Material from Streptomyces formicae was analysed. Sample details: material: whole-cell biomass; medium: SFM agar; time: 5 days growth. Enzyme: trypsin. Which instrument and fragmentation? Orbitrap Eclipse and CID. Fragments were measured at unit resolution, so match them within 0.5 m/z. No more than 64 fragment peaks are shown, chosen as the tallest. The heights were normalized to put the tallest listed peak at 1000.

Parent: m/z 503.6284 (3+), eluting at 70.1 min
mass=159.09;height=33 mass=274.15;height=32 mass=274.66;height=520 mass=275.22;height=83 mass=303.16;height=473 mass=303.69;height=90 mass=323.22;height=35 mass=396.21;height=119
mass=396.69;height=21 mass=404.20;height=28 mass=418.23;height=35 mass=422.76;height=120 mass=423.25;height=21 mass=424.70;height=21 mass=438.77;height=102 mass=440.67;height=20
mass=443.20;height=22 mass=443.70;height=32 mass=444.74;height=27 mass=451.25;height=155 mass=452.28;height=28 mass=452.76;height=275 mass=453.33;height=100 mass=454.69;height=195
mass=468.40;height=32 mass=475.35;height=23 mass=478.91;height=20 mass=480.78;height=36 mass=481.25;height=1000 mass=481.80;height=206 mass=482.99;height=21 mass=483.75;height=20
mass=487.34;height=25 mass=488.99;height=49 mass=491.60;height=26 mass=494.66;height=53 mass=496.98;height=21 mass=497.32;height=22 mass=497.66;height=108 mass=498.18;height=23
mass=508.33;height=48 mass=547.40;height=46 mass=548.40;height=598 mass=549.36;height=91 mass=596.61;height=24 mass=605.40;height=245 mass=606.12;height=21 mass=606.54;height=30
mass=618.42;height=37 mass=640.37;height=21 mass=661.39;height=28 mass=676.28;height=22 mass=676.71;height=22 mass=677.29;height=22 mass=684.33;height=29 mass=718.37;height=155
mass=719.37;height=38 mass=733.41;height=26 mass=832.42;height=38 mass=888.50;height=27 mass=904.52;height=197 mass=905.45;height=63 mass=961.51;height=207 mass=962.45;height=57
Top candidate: [TMTpro]-LDAGGWGPK[TMTpro]
ID confidence: high
Modified residues: a TMTpro tag on the N-terminus and a TMTpro tag on K9
Calculated monoisotopic mass: 1507.8644 Da
Mass error: -0.7 ppm
Species: Streptomyces formicae
Measured neutral mass: 1507.863 Da
Order not shown by the fragments: A3-G4
Fragment ions:
159.09	Imm-W
274.66	y2++
303.16	y3++
396.21	y4++
418.23	b1
451.25	y1
452.28	y1 iso1
452.76	b6++
481.25	b7++
488.99	y7++
497.66	p-H2O+++
548.40	y2
549.36	y2 iso1
605.40	y3
661.39	b4
718.37	b5
719.37	b5 iso1
888.50	y6-NH3
904.52	b6
961.51	b7
962.45	b7 iso1